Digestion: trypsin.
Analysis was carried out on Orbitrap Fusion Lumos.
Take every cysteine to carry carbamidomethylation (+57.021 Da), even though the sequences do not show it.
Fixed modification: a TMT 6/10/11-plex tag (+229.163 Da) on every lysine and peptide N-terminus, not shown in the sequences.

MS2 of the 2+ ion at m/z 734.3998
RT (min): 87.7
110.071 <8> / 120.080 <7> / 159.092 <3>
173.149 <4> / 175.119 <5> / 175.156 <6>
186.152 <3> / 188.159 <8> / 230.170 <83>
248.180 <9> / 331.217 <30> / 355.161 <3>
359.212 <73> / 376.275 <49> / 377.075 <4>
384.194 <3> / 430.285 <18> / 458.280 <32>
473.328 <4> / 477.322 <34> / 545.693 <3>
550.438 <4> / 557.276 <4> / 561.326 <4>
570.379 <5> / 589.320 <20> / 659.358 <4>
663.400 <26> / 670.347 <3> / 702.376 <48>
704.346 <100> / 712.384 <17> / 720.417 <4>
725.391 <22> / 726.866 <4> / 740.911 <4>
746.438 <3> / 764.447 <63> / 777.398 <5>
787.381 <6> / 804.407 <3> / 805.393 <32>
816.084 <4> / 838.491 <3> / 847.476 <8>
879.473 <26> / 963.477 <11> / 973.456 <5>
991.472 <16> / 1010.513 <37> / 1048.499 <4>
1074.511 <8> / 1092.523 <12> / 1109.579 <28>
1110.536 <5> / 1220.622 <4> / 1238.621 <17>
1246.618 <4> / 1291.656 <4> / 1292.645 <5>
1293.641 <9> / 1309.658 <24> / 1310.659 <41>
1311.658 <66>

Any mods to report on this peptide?
No reportable modification.

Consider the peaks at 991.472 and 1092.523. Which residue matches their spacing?
A residue mass of 101.048, that of threonine (T), matches the observed gap of 101.051.

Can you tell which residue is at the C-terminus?
Residue: lysine (K).

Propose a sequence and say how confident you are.
EVMDTWTK (confidence 0.99)

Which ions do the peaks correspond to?
| m/z | ion |
|---|---|
| 159.092 | Imm-W |
| 230.170 | tag ion |
| 331.217 | a1 |
| 359.212 | b1 |
| 376.275 | y1 |
| 430.285 | a2 |
| 458.280 | b2 |
| 477.322 | y2 |
| 561.326 | a3 |
| 589.320 | b3 |
| 663.400 | y3 |
| 704.346 | b4 |
| 725.391 | precursor-18^2 |
| 746.438 | y4-18 |
| 764.447 | y4 |
| 777.398 | a5 |
| 787.381 | b5-18 |
| 805.393 | b5 |
| 879.473 | y5 |
| 963.477 | a6 |
| 973.456 | b6-18 |
| 991.472 | b6 |
| 1010.513 | y6 |
| 1074.511 | b7-18 |
| 1092.523 | b7 |
| 1109.579 | y7 |

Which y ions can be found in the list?
y1, y2, y3, y4, y5, y6 and y7.

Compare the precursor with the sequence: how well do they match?
A theoretical m/z of 734.3995 puts the error at +0.4 ppm.

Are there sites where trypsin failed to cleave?
No missed cleavages.